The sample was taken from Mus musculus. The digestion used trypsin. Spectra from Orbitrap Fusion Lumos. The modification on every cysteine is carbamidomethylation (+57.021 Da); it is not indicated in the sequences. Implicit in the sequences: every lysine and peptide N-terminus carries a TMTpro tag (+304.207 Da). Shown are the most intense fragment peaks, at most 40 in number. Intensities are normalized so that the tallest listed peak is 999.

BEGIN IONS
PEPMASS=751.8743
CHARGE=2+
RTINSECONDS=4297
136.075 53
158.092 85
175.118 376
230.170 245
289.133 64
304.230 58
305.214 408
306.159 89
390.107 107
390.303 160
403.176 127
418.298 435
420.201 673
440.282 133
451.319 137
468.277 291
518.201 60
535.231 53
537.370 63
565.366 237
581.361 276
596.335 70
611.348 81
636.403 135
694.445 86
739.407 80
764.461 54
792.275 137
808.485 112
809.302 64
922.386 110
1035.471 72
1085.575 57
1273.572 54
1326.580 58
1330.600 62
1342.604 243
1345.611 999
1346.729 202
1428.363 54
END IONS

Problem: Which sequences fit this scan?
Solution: YLLNCDNMR (99%)

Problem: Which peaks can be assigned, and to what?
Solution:
136.075 immonium Y
158.092 y1-NH3
175.118 y1
289.133 y2-NH3
305.214 intact tag
306.159 y2
390.107 internal NCD
403.176 y3-NH3
420.201 y3
440.282 a1
468.277 b1
518.201 y4-NH3
535.231 y4
581.361 b2
694.445 b3
792.275 y6-NH3
808.485 b4
809.302 y6
922.386 y7
1035.471 y8